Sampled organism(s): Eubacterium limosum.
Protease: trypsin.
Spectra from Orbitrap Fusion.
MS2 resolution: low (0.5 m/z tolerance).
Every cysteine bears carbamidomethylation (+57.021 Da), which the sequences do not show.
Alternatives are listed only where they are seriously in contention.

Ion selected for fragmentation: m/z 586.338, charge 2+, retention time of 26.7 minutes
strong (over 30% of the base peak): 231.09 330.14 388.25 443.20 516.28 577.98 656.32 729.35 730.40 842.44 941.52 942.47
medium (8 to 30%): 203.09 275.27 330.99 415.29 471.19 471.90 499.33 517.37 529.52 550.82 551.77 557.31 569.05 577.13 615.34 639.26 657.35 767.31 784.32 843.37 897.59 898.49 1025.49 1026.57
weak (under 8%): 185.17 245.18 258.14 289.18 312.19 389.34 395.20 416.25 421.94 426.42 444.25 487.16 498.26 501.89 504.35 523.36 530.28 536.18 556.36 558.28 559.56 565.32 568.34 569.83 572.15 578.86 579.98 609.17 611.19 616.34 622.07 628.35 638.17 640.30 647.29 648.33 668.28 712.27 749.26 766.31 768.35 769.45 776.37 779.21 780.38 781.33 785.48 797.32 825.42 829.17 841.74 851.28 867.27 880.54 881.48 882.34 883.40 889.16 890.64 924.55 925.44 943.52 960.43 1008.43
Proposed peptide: TEVINVQLQK (0.99)
PTMs: none
Theoretical neutral mass: 1170.6608 Da
Intensity explained: 76%
Backbone bonds with an ion: 8 of 9
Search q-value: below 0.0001
Neutral mass: 1170.661 Da
Matched peaks: 941.52: y8 | 729.35: y6 | 842.44: y7 | 231.09: b2 | 330.14: b3 | 516.28: y4 | 730.40: y6 iso1 | 942.47: y8 iso1 | 656.32: b6 | 388.25: y3 | 443.20: b4 | 615.34: y5 | 843.37: y7 iso1 | 471.19: y8(2+) | 639.26: b6-NH3 | 203.09: a2 | 1025.49: b9 | 577.13: prec-H2O(2+) | 897.59: b8 | 784.32: b7 | 767.31: b7-NH3 | 275.27: y2 | 415.29: a4 | 557.31: b5 | 657.35: b6 iso1 | 499.33: y4-NH3 | 517.37: y4 iso1 | 898.49: b8 iso1 | 258.14: y2-NH3 | 924.55: y8-NH3 | 444.25: b4 iso1 | 498.26: y4-H2O | 785.48: b7 iso1 | 628.35: a6 | 389.34: y3 iso1 | 825.42: y7-NH3 | 925.44: y8-NH3 iso1 | 616.34: y5 iso1 | 768.35: b7-NH3 iso1 | 766.31: b7-H2O | 312.19: b3-H2O | 640.30: b6-NH3 iso1 | 558.28: b5 iso1